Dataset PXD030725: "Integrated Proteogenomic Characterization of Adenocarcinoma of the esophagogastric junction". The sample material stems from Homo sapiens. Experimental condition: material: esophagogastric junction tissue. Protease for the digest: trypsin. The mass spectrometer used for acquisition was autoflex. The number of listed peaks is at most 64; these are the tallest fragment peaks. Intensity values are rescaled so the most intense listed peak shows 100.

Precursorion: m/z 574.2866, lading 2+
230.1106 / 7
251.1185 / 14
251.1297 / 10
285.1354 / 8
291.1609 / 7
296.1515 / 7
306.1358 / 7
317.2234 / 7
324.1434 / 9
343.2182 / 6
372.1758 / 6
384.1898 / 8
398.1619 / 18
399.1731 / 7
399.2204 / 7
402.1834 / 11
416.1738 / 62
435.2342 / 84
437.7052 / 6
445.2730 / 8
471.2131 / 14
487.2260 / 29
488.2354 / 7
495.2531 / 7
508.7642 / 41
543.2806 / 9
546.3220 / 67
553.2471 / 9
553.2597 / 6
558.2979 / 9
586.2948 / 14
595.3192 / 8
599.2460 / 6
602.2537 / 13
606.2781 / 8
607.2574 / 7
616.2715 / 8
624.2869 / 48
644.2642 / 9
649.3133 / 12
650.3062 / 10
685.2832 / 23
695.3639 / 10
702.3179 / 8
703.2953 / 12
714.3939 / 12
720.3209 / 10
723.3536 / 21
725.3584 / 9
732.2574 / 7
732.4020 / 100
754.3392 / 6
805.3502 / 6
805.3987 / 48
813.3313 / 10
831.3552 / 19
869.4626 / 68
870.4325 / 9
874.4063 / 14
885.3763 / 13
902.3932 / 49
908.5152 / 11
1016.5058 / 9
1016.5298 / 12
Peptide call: MFHWTQAVK
Confidence: 0.99
Modifications: none
Chemical formula: C54H78N14O12S
Theoretical neutral mass: 1146.5644 Da
Precursor mass error: -5.0 ppm
Backbone bonds with an ion: 7 of 8
Source protein: Gastric triacylglycerol lipase (LIPF, P07098)
Residues: 291-299
Protein's organism: Homo sapiens
Observed mass: 1146.559 Da
Order taken from the database: V8-K9
Assigned peaks: 230.1106: int. TQ | 251.1185: a2 | 285.1354: int. FH | 296.1515: int. HW-CO | 324.1434: int. HW | 398.1619: b3-H2O | 416.1738: b3 | 435.2342: y7^2 | 445.2730: y4 | 471.2131: int. FHW | 487.2260: int. WTQA | 508.7642: y8^2 | 546.3220: y5 | 553.2471: int. HWTQ | 602.2537: b4 | 685.2832: b5-H2O | 703.2953: b5 | 714.3939: y6-H2O | 732.4020: y6 | 831.3552: b6 | 869.4626: y7 | 874.4063: a7 | 885.3763: b7-NH3 | 902.3932: b7 | 1016.5298: y8